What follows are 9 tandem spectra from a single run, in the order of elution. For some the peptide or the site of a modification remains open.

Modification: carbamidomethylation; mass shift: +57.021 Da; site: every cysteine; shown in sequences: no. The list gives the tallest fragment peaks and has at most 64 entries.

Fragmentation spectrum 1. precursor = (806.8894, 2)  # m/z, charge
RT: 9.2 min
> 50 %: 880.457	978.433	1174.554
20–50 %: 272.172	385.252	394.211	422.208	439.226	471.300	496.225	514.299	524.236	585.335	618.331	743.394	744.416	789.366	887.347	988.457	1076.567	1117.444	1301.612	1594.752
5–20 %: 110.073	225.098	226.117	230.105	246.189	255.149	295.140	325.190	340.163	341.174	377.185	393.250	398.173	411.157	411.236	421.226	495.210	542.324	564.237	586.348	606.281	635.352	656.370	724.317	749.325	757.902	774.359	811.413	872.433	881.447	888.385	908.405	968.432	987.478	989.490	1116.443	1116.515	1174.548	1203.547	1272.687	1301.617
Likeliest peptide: QNPVPVPS(+79.97)GDAPQVK
Conf.: 90%
Modifications: phosphorylation on S8
Formula: C67H110N19O25P
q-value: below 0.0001
Fragment assignments:
225.098  b2-H2O
325.190  internal PQV
340.163  b3
393.250  internal PVPV
411.236  a4
421.226  b4-H2O
422.208  b4-NH3
439.226  b4
471.300  y4
542.324  y5
618.331  b6-NH3
635.352  b6
757.902  parent-H3PO4^2+
880.457  y9-H3PO4
978.433  y9
1076.567  y11-H3PO4
1174.548  y11
1272.687  y13-H3PO4

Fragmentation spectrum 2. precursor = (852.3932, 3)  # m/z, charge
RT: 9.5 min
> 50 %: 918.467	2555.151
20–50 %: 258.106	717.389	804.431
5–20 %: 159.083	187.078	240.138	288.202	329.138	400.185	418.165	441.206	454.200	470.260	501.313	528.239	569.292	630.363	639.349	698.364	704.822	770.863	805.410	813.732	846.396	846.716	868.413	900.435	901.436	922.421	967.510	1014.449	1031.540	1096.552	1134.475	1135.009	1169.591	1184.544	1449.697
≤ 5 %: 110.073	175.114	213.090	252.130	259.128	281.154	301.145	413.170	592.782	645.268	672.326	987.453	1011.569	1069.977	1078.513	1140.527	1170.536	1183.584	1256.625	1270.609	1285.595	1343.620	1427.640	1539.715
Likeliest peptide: DAAAAQKPDVESSS(+79.97)SINSSENVLR
Conf.: 40%
Competing matches: DAAAAQKPDVES(+79.97)SSSINSSENVLR (confidence 20%); DAAAAQKPDVESSSS(+79.97)INSSENVLR (confidence 20%); DAAAAQKPDVESS(+79.97)SSINSSENVLR (confidence 15%)
The doubt is over which residue is modified.
Fragment assignments, taking the likeliest candidate:
258.106  b3
288.202  y2
400.185  b5
501.313  y4
528.239  b6
630.363  y5
717.389  y6
804.431  y7
846.396  parent-H2O^3+
846.716  parent-NH3^3+
868.413  b9
901.436  y8-NH3
918.467  y8
1014.449  y18^2+
1031.540  y9
1069.977  y19-NH3^2+
1078.513  y19^2+
1134.475  b22^2+
1140.527  y21-H2O^2+
1270.609  b13
1285.595  y11
1539.715  b16-H3PO4
2555.151  parent

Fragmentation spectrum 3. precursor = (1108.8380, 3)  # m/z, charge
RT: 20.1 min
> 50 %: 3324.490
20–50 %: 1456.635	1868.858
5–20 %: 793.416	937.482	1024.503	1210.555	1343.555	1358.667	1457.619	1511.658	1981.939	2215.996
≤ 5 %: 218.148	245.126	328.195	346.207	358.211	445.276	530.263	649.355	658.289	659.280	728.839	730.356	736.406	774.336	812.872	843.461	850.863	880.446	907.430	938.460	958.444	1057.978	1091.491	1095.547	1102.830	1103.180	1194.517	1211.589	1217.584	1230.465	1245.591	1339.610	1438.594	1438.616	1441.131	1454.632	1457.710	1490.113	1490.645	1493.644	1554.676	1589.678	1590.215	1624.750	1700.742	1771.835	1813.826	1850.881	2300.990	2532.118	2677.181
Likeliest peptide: STGSNS(+79.97)PKDEFILPFLGDEDASGSGSGFVQAK
Conf.: 60%
Competing matches: S(+79.97)TGSNSPKDEFILPFLGDEDASGSGSGFVQAK (confidence 15%); STGS(+79.97)NSPKDEFILPFLGDEDASGSGSGFVQAK (confidence 15%); ST(+79.97)GSNSPKDEFILPFLGDEDASGSGSGFVQAK (confidence 5%)
The doubt is over which residue is modified.
Fragment assignments, taking the likeliest candidate:
218.148  y2
245.126  internal PF
328.195  y3-H2O
346.207  y3
358.211  internal LPF
445.276  y4
530.263  internal PFLGD
649.355  y6
736.406  y7
793.416  y8
812.872  y17^2+
880.446  y9
907.430  b16^2+
937.482  y10
1024.503  y11
1057.978  b19^2+
1095.547  y12
1102.830  parent-H2O^3+
1103.180  parent-NH3^3+
1194.517  b22^2+
1210.555  y13
1230.465  b11
1245.591  b12-H3PO4
1339.610  y14
1343.555  b12
1358.667  b13-H3PO4
1438.616  b13-H2O
1454.632  y15
1456.635  b13
1493.644  y16-H2O
1511.658  y16
1589.678  b31^2+
1624.750  y17
1700.742  b15
1771.835  y18
1813.826  b16
1850.881  y19-H2O
1868.858  y19
1981.939  y20
2300.990  b21
2532.118  b24
3324.490  parent

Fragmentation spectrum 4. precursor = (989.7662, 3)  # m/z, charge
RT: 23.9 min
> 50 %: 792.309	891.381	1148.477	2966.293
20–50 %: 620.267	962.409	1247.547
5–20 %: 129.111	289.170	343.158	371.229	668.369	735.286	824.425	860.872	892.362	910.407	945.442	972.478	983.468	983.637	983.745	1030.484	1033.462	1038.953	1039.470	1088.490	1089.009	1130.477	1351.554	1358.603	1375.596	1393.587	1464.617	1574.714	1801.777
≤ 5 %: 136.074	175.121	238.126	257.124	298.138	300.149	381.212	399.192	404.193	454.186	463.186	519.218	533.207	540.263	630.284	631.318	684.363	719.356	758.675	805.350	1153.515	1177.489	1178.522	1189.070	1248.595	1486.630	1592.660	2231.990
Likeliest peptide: KIEPEASS(+79.97)PSASEAQQVDAAVGDTDDNR
Conf.: 60%
Competing matches: KIEPEAS(+79.97)SPSASEAQQVDAAVGDTDDNR (confidence 30%); KIEPEASSPS(+79.97)ASEAQQVDAAVGDTDDNR (confidence 10%)
The doubt is over which residue is modified.
Fragment assignments, taking the likeliest candidate:
175.121  y1
257.124  internal QQ
298.138  internal PEA
343.158  internal QVD
371.229  b3
404.193  y3
519.218  y4
540.263  b11-H3PO4^2+
620.267  y5
668.369  b6
735.286  y6
792.309  y7
824.425  b8-H3PO4
860.872  b16^2+
891.381  y8
910.407  b17^2+
962.409  y9
983.745  parent-H2O^3+
1033.462  y10
1038.953  b20^2+
1088.490  b21^2+
1130.477  y11-H2O
1148.477  y11
1177.489  y23-NH3^2+
1247.547  y12
1358.603  y13-NH3
1375.596  y13
1393.587  b13
1464.617  b14
1486.630  y14-NH3
1574.714  y15
1592.660  b15
1801.777  b17-H2O

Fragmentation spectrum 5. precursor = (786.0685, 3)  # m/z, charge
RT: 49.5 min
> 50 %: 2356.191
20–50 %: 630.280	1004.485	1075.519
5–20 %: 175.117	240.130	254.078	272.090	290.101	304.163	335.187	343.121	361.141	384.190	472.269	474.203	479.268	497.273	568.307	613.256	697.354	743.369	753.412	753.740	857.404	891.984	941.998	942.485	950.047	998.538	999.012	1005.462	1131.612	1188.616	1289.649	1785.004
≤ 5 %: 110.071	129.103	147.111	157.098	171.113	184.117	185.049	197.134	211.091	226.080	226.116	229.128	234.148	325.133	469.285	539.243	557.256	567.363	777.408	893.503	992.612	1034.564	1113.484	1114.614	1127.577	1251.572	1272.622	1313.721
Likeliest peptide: DSSAITIEKLS(+79.97)PLKEETVTSK
Conf.: 85%
Competing matches: something else (confidence 15%)
Modifications: phosphorylation on S11
Formula: C98H171N24O40P
Fragment assignments:
129.103  y1-H2O
147.111  y1
234.148  y2
272.090  b3-H2O
290.101  b3
335.187  y3
343.121  b4-H2O
361.141  b4
557.256  b6-H2O
697.354  y12-H2O^2+
753.412  parent-H3PO4^3+
753.740  parent-H3PO4^3+ 13C
941.998  y16^2+
998.538  y17^2+
1034.564  y9
1114.614  y10-NH3
1127.577  b11-H3PO4
1131.612  y10
1313.721  y12-H3PO4
1785.004  y16-H3PO4
2356.191  parent

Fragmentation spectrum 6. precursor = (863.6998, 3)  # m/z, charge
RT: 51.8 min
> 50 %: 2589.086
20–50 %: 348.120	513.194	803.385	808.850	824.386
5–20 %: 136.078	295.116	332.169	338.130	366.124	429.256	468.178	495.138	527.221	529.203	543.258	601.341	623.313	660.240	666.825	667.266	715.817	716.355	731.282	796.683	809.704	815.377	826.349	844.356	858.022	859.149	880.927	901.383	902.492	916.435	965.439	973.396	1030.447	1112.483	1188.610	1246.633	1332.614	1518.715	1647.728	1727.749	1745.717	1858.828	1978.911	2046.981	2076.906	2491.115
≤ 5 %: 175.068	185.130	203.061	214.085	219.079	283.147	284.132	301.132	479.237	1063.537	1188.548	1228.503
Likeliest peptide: DSYFM(+15.99)AIEGESGGTGAVSDATGS(+79.97)RK
Conf.: 90%
Competing matches: DSYFM(+15.99)AIEGESGGTGAVSDAT(+79.97)GSRK (confidence 5%)
The doubt is over which residue is modified.
Modifications: oxidation on M5 and phosphorylation on S23
Formula: C103H162N29O45PS
Fragment assignments, taking the likeliest candidate:
136.078  immonium Y
175.068  a2
185.130  internal AI
219.079  internal M(+15.99)A
338.130  a3
348.120  b3-H2O
366.124  b3
429.256  y4-H3PO4
513.194  b4
601.341  y6-H3PO4
623.313  y14-H3PO4^2+
660.240  b5
666.825  y15-H3PO4^2+
715.817  y15^2+
716.355  y7-H3PO4
731.282  b6
803.385  y8-H3PO4
808.850  y17^2+
824.386  y18-H3PO4^2+
826.349  b7-H2O
844.356  b7
858.022  parent-NH3^3+
880.927  y19-H3PO4^2+
901.383  y8
916.435  y20-H3PO4^2+
965.439  y20^2+
973.396  b8
1030.447  y21-NH3^2+
1112.483  y22^2+
1188.548  y24-H3PO4^2+
1188.610  y13-H3PO4
1228.503  b11-H2O
1518.715  y17-H3PO4
1647.728  y18-H3PO4
1727.749  y18-H2O
1745.717  y18
1858.828  y19
1978.911  y21-H3PO4
2076.906  y21
2589.086  parent

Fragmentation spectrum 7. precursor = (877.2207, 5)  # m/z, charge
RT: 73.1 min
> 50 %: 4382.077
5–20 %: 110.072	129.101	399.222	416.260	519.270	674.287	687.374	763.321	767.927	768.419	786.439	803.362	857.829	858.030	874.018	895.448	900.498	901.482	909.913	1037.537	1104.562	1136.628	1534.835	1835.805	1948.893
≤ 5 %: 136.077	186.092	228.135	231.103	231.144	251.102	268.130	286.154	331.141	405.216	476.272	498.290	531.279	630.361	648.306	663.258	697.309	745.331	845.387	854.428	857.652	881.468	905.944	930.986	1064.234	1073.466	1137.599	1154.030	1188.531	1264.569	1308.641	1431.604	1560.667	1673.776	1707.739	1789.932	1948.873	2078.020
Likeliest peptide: KFEGADDERDTQNVTEIKPSYAAS(+79.97)DPSTLVHNVGVDLQR
Conf.: 85%
Competing matches: KFEGADDERDTQNVTEIKPS(+79.97)YAASDPSTLVHNVGVDLQR (confidence 10%)
The doubt is over which residue is modified.
Modifications: phosphorylation on S24
Formula: C183H290N53O70P
Fragment assignments, taking the likeliest candidate:
110.072  immonium H
136.077  immonium Y
251.102  internal SY
286.154  y2-NH3
399.222  internal PSTL
405.216  b3
416.260  y3
498.290  internal PSTLV
519.270  y9^2+
531.279  y4
630.361  y5
648.306  b6
687.374  y6
763.321  b7
767.927  y14^2+
786.439  y7
803.362  b14^2+
845.387  b15-NH3^2+
895.448  y17-H3PO4^2+
900.498  y8
930.986  y18-H3PO4^2+
1037.537  y9
1104.562  y21-H3PO4^2+
1136.628  y10
1264.569  b11
1534.835  y14
1789.932  y17-H3PO4
1835.805  b16
1948.893  b17
4382.077  parent

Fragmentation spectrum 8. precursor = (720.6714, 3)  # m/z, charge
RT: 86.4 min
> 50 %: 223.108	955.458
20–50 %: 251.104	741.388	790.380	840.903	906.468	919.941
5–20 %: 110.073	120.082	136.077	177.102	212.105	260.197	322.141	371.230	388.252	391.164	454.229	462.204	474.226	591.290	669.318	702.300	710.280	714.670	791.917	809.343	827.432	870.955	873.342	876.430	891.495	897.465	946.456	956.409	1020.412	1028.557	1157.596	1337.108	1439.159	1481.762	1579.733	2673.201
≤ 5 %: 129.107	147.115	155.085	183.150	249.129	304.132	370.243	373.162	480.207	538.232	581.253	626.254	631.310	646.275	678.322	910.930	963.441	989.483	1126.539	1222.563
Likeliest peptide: SYASATPNLEHSFS(+79.97)SIQLK
Conf.: 60%
Competing matches: SYASATPNLEHS(+79.97)FSSIQLK (confidence 25%); SYASATPNLEHSFSS(+79.97)IQLK (confidence 15%)
The doubt is over which residue is modified.
Fragment assignments, taking the likeliest candidate:
110.073  immonium H
120.082  immonium F
136.077  immonium Y
147.115  y1
212.105  internal PN
223.108  a2
251.104  b2
260.197  y2
304.132  b3-H2O
322.141  b3
370.243  y3-H2O
371.230  y3-NH3
388.252  y3
391.164  b4-H2O
454.229  internal PNLE
462.204  b5-H2O
480.207  b5
581.253  b6
591.290  internal PNLEH
678.322  b7
714.670  parent-H2O^3+
741.388  y13-H3PO4^2+
790.380  y13^2+
791.917  y14-H3PO4^2+
827.432  y15-H3PO4^2+
840.903  y14^2+
870.955  y16-H3PO4^2+
876.430  y15^2+
891.495  y8-H3PO4
906.468  y17-H3PO4^2+
910.930  y16-H2O^2+
919.941  y16^2+
946.456  y17-H2O^2+
955.458  y17^2+
989.483  y8
1028.557  y9-H3PO4
1126.539  y9
1157.596  y10-H3PO4
1481.762  y13-H3PO4
1579.733  y13

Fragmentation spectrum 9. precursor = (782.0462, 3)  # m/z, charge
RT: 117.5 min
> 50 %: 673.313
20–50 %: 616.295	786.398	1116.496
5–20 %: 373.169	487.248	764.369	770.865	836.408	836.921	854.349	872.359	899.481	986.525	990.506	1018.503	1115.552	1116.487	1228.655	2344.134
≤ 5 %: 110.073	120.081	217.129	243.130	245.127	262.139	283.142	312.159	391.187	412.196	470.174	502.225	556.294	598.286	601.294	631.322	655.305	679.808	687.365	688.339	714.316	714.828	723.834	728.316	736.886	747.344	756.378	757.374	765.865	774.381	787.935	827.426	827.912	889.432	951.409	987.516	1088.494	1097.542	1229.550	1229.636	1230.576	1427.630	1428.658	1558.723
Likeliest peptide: IRS(+79.97)YQGSPFIESLLGPQEDK
Conf.: 65%
Competing matches: IRSYQGS(+79.97)PFIESLLGPQEDK (confidence 30%)
The doubt is over which residue is modified.
Fragment assignments, taking the likeliest candidate:
120.081  immonium F
245.127  internal PF
262.139  y2
283.142  internal GPQ
373.169  y3-H2O
391.187  y3
598.286  y5-H2O
616.295  y5
655.305  y6-H2O
673.313  y6
679.808  b11^2+
687.365  b6-H3PO4
714.316  b12-H2O^2+
728.316  b5
736.886  y13^2+
770.865  b13-H2O^2+
774.381  b7-H3PO4
786.398  y7
836.408  b14^2+
854.349  b7-H2O
872.359  b7
899.481  y8
951.409  b8-H2O
986.525  y9
1018.503  b9-H3PO4
1088.494  a9
1097.542  y10-H2O
1115.552  y10
1116.487  b9
1228.655  y11
1229.550  b10
1427.630  b12-H2O
1558.723  b13

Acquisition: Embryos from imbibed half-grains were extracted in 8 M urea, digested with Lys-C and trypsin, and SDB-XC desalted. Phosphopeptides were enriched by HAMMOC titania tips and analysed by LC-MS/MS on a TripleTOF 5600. Sample details: organism: Hordeum vulgare; strain: Golden Promise; material: embryo; extract: phosphopeptide enrichment (HAMMOC, titania). Protease for the digest: trypsin. Data were collected on TripleTOF 5600.